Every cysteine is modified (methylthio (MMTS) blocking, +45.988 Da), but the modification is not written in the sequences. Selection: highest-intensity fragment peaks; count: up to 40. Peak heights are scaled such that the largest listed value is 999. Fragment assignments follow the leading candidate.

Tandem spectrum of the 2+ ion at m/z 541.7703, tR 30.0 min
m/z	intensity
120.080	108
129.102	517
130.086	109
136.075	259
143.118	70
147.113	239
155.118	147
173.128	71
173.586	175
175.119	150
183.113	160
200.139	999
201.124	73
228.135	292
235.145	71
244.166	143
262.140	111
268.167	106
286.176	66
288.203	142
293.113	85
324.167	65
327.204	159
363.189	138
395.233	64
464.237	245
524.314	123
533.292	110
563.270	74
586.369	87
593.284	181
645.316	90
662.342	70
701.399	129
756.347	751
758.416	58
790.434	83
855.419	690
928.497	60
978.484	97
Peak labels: y1-18 = 129.102, y1-17 = 130.086, imm Y = 136.075, y1 = 147.113, a2 = 200.139, b2 = 228.135, y2 = 262.140, internal-YE = 293.113, b3 = 327.204, y3 = 363.189, y4 = 464.237, y5 = 593.284, y6 = 756.347, y7 = 855.419
Interpretation: NLVYETTDK
Assignment confidence: almost certain, 99%
Modifications: none | Error: -2.9 ppm | Explained intensity: 65% | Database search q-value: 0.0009 | Protein's organism: Mus musculus | Cleavage: one end was not made by the enzyme

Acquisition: Organism(s): Mus musculus. The proteins were cleaved with trypsin. Mass spectrometer: Orbitrap Fusion ETD. Fragmentation method: HCD.